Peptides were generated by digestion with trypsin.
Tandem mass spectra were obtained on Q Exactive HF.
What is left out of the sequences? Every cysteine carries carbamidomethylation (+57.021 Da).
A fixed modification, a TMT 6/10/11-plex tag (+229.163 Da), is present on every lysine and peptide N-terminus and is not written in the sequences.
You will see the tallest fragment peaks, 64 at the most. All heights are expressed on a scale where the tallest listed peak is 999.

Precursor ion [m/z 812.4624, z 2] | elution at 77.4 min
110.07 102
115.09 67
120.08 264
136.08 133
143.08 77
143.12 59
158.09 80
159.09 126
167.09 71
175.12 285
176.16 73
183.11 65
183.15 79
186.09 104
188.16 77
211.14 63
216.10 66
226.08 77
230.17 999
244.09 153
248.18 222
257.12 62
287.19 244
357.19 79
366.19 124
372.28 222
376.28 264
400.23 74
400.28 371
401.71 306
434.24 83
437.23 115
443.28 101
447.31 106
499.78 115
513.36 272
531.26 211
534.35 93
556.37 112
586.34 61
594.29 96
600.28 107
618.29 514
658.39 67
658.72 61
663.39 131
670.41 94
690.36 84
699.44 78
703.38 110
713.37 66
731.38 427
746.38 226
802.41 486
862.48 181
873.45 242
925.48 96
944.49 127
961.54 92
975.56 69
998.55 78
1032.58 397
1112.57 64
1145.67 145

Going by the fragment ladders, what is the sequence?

Precursor at m/z 812.4624 and 2+, hence neutral mass 1622.910 Da.

y ions read from the C-terminal end; the starting point is water plus a proton (19.018):
y1 376.28: +357.26 = K(+229.16)
y2 447.31: +71.03 = A
y3 534.35: +87.04 = S
y4 663.39: +129.04 = E
y6 925.48: +262.09 = a mass that would fit D + F, or M + M
Last y ion to whole peptide (MH+): 698.44 = a gap, left open

b ladder as read from the N-terminus, with a proton (1.007) as the base:
b1 287.19: +286.18 = G with the terminal +229.16
b2 400.28: +113.09 = L/I
b3 513.36: +113.08 = L/I
b4 699.44: +186.08 = W
b6 961.54: +262.10 = a mass that would fit D + F, or M + M

Together the steps give GLLW{262.10}ESAK, with each open stretch written as its mass. Leu and Ile weigh the same, so both are written L.

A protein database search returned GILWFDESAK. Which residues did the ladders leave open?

The gap of 262.10 is FD, calculated 262.095.
Total: 1622.907 Da calculated, 1622.910 Da from the precursor.

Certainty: very high
Assignments:
| m/z | ion |
|---|---|
| 230.17 | cleaved tag |
| 400.28 | b2 |
| 513.36 | b3 |
| 120.08 | imm F |
| 376.28 | y1 |
| 287.19 | b1 |
| 372.28 | a2 |
| 663.39 | y4 |
| 159.09 | imm W |
| 447.31 | y2 |
| 925.48 | y6 |
| 534.35 | y3 |
| 961.54 | b6 |
| 699.44 | b4 |